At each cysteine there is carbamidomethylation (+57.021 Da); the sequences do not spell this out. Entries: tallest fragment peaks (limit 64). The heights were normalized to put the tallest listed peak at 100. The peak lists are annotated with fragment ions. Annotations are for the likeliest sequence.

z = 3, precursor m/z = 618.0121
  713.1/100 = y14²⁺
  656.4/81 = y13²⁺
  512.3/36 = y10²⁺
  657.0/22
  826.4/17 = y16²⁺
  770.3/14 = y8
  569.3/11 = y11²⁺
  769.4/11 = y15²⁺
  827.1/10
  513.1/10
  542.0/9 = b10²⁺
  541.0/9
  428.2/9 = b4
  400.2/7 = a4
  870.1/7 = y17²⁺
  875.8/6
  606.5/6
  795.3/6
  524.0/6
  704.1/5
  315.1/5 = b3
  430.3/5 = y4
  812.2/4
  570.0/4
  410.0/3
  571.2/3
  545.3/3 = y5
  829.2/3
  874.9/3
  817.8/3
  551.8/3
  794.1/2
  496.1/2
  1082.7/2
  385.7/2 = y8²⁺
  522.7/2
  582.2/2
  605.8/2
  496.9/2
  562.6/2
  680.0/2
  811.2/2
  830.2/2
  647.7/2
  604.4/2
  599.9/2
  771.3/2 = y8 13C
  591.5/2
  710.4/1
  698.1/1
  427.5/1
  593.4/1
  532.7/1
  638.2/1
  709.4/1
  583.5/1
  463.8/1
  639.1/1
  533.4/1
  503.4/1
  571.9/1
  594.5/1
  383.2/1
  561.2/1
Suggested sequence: LSNLLSSNPRPGADAALR
Est. probability: 99%
Formula: C78H134N26O26 | Calculated monoisotopic mass: 1850.9963 Da | Precursor error: +9.8 ppm | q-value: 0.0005 | Measured neutral mass: 1851.014 Da | Residues the ladder does not order: P9-R10, P11-A13, A15-R18

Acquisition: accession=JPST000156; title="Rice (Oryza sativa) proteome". Organism of origin: Oryza sativa. Experimental condition: material: undifferentiated cultured cells; extract: tryptic digest; fraction: IEF fraction 5. The enzyme used for digestion was trypsin. MS/MS acquired on LTQ Orbitrap. The fragment scans are low resolution (about ±0.5 m/z).